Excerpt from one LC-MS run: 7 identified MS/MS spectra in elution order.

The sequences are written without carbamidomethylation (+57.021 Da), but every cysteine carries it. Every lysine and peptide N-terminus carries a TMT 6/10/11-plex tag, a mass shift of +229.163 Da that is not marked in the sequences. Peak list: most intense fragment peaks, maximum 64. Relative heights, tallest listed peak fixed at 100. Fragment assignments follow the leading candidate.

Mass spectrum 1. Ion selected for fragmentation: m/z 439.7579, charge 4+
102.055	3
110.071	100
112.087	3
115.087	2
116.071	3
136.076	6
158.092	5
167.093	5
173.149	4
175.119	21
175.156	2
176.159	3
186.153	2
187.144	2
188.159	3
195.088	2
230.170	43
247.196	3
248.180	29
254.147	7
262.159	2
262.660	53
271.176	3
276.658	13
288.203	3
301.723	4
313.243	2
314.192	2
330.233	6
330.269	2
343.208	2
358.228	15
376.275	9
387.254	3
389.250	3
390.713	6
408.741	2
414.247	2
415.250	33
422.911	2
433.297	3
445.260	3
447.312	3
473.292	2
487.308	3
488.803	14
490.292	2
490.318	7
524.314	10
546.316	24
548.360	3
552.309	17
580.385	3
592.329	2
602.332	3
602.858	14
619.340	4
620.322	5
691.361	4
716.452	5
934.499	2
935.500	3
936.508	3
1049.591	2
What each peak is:
175.119	y1
288.203	y2
389.250	y3
619.340	y5
488.803	y6^2+
546.316	y7^2+
602.858	y8^2+
358.228	b1
415.250	b2
552.309	b3
276.658	b3^2+
390.713	b5^2+
422.911	b7^3+
158.092	y1-NH3
271.176	y2-NH3
330.233	a1
387.254	a2
524.314	a3
167.093	internal GH-CO
195.088	internal GH
473.292	internal DK
487.308	internal KE
602.332	internal DKE
102.055	immonium E
110.071	immonium H
112.087	immonium R-NH3
230.170	whole tag
Proposed sequence: QGHIDKETTIR
Probability: 99%

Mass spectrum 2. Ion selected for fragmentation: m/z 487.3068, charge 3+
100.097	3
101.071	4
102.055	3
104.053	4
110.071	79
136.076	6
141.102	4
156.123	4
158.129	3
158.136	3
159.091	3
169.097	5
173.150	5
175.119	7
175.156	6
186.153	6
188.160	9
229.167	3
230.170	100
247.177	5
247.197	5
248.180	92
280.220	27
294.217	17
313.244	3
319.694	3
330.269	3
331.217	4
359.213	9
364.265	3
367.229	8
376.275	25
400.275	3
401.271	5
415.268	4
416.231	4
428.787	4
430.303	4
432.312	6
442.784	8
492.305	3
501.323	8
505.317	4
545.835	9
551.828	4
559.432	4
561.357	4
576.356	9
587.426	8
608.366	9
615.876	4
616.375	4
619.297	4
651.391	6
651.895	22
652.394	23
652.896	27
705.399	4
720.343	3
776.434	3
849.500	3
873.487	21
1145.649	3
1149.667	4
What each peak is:
376.275	y1
505.317	y2
576.356	y3
705.399	y4
776.434	y5
873.487	y6
587.426	b1
294.217	b1^2+
442.784	b4^2+
559.432	a1
102.055	immonium E
230.170	whole tag
Proposed sequence: KPAEAEK
Probability: 90%

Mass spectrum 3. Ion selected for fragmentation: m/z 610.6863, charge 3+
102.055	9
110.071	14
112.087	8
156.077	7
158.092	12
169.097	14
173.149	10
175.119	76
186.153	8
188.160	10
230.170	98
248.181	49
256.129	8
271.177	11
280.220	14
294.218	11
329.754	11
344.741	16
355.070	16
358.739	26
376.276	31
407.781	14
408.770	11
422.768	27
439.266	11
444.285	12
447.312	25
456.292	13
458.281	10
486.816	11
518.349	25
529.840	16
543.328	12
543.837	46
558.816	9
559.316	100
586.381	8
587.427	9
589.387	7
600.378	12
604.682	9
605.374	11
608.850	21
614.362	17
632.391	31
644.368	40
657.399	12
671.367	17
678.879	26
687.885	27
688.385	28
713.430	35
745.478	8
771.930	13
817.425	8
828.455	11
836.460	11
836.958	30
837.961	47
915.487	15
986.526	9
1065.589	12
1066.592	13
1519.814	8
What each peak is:
175.119	y1
456.292	y4
543.328	y5
614.362	y6
713.430	y7
828.455	y8
915.487	y9
986.526	y10
587.427	b1
294.218	b1^2+
358.739	b2^2+
422.768	b3^2+
559.316	b6^2+
608.850	b7^2+
644.368	b8^2+
687.885	b9^2+
771.930	b11^2+
158.092	y1-NH3
271.177	y2-NH3
439.266	y4-NH3
678.879	b9-H2O^2+
604.682	precursor-H2O^3+
169.097	internal PA
256.129	internal ASP
102.055	immonium E
112.087	immonium R-NH3
230.170	whole tag
688.385	b9^2+ isotope
Proposed sequence: KEQASDVASPAIR
Probability: 99%

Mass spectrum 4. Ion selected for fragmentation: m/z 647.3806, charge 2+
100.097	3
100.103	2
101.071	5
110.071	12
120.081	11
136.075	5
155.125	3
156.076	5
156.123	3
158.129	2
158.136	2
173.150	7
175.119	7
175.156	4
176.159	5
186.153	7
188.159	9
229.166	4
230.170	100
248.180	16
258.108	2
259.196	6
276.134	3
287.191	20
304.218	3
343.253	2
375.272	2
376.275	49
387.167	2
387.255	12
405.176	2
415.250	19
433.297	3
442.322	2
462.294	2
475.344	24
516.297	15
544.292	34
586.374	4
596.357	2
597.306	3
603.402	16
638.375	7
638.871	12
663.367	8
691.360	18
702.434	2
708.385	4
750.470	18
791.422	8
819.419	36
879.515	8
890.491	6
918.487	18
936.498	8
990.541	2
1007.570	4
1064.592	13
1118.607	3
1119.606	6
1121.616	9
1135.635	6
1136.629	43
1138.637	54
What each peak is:
376.275	y1
475.344	y2
603.402	y3
750.470	y4
879.515	y5
1007.570	y6
287.191	b1
415.250	b2
544.292	b3
691.360	b4
819.419	b5
918.487	b6
586.374	y3-NH3
990.541	y6-NH3
259.196	a1
387.255	a2
516.297	a3
663.367	a4
791.422	a5
890.491	a6
638.375	precursor-H2O^2+
638.871	precursor-NH3^2+
258.108	internal QE
276.134	internal FQ
387.167	internal QEF-H2O
405.176	internal QEF
101.071	immonium Q
120.081	immonium F
230.170	whole tag
Proposed sequence: GQEFQVK
Probability: 99%

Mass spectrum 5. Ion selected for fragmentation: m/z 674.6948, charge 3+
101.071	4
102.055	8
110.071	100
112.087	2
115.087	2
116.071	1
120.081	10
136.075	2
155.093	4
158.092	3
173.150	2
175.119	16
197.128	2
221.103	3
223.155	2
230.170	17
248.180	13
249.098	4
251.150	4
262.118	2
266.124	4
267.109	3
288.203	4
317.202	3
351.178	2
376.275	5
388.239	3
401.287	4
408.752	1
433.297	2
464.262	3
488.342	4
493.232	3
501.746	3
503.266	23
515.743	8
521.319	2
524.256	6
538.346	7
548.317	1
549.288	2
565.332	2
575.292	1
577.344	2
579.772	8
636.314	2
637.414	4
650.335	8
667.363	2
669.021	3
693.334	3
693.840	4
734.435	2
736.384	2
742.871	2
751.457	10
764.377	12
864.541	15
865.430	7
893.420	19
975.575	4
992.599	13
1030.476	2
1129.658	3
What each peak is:
175.119	y1
288.203	y2
401.287	y3
538.346	y4
637.414	y5
751.457	y6
864.541	y7
992.599	y8
1129.658	y9
565.332	y9^2+
317.202	b1
388.239	b2
503.266	b3
650.335	b4
764.377	b5
893.420	b6
1030.476	b7
515.743	b7^2+
579.772	b8^2+
636.314	b9^2+
693.334	b10^2+
742.871	b11^2+
158.092	y1-NH3
521.319	y4-NH3
734.435	y6-NH3
975.575	y8-NH3
736.384	a5
865.430	a6
669.021	precursor-NH3^3+
223.155	internal HL-CO
249.098	internal EH-H2O
251.150	internal HL
262.118	internal FN
266.124	internal HQ
267.109	internal EH
351.178	internal NVH
464.262	internal LNVH
101.071	immonium Q
102.055	immonium E
110.071	immonium H
112.087	immonium R-NH3
120.081	immonium F
230.170	whole tag
693.840	b10^2+ isotope
Proposed sequence: SADFNEHQLNVHLLR
Probability: 99%

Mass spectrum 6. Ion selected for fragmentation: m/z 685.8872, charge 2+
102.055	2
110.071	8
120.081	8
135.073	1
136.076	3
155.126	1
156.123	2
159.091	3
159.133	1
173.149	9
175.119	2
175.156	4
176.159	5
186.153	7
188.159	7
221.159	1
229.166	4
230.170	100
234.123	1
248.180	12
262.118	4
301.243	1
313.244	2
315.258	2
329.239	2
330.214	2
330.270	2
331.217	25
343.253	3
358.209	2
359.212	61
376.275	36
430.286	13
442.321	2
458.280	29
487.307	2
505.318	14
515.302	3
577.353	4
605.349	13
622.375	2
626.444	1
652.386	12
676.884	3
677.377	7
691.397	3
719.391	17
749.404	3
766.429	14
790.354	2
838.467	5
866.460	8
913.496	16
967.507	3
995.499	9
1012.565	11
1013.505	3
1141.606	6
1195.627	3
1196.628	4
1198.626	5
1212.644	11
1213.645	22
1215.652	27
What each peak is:
376.275	y1
505.318	y2
652.386	y3
766.429	y4
913.496	y5
1012.565	y6
359.212	b1
458.280	b2
605.349	b3
719.391	b4
866.460	b5
995.499	b6
487.307	y2-H2O
749.404	y4-NH3
331.217	a1
430.286	a2
577.353	a3
691.397	a4
838.467	a5
967.507	a6
676.884	precursor-H2O^2+
677.377	precursor-NH3^2+
234.123	internal FN-CO
262.118	internal FN
102.055	immonium E
120.081	immonium F
230.170	whole tag
Proposed sequence: EVFNFEK
Probability: 99%

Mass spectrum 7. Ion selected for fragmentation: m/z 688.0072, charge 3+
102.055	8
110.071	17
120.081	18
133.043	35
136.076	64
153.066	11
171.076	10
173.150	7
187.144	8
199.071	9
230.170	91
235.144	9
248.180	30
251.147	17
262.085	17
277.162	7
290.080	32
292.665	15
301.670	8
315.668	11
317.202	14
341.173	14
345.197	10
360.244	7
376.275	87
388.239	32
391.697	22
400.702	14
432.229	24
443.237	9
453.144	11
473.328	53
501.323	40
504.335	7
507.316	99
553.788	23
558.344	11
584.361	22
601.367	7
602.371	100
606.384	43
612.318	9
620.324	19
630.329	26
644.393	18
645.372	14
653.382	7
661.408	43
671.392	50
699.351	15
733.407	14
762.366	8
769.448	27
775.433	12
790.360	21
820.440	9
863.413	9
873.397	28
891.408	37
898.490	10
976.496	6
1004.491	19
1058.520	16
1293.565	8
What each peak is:
376.275	y1
507.316	y2
606.384	y3
769.448	y4
898.490	y5
1058.520	y6
345.197	b1
432.229	b2
630.329	b4
790.360	b5
891.408	b6
1004.491	b7
1293.565	b9
612.318	b4-H2O
873.397	b6-H2O
317.202	a1
762.366	a5
863.413	a6
976.496	a7
453.144	internal CEY
102.055	immonium E
133.043	immonium C(cam)
136.076	immonium Y
230.170	whole tag
Proposed sequence: DSPTCTICEYVMK
Probability: 99%

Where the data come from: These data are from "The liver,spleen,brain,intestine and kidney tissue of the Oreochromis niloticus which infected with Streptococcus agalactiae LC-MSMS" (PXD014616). Sample origin: Oreochromis niloticus niloticus. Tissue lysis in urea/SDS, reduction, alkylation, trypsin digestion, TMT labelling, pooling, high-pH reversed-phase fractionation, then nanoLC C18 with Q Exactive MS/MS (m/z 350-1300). Sample conditions: fraction: 10. Proteins were subjected to digestion with trypsin. Fragment spectra were generated by HCD and measured on Q Exactive.